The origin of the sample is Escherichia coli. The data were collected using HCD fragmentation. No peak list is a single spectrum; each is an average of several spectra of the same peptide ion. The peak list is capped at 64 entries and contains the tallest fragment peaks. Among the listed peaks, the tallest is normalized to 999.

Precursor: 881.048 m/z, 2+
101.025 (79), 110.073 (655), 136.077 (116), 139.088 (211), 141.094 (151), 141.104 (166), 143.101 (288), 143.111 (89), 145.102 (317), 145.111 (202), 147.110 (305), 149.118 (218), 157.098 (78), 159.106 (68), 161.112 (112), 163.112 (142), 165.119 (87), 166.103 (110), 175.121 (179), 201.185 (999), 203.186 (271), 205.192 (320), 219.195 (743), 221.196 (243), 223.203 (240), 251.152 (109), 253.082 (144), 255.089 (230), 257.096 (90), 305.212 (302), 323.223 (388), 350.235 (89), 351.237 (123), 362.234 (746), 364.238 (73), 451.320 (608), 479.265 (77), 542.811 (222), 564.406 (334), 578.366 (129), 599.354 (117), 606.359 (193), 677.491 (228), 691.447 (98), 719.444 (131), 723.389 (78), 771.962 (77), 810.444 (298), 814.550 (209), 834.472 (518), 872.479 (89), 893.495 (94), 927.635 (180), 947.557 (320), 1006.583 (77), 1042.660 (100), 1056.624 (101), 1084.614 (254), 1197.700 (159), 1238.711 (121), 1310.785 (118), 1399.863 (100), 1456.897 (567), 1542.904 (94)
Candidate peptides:
#1 [iTRAQ8plex]-GPFIDLHLLK[iTRAQ8plex], probability 0.99
PTMs: an iTRAQ 8-plex tag on the N-terminus and an iTRAQ 8-plex tag on K10
Explained intensity: 41%
Protein: Small ribosomal subunit protein uS19 (rpsS, P0A7U3)
Residues: 8-17
Organism: Escherichia coli
Order not fixed by the main ion series: P2-F3
Ions assigned: 362.234 (b1); 110.073 (imm H); 451.320 (y1); 834.472 (b5); 564.406 (y2); 947.557 (b6); 305.212 (tag ion); 1084.614 (b7); 677.491 (y3); 542.811 (b7++); 814.550 (y4); 606.359 (b3); 927.635 (y5); 1197.700 (b8); 719.444 (b4); 1310.785 (b9); 599.354 (b8++); 1056.624 (a7); 1399.863 (y9); 1042.660 (y6); 691.447 (a4); 723.389 (int(PFIDLH)); 479.265 (int(IDLH)); 364.238 (int(LHL))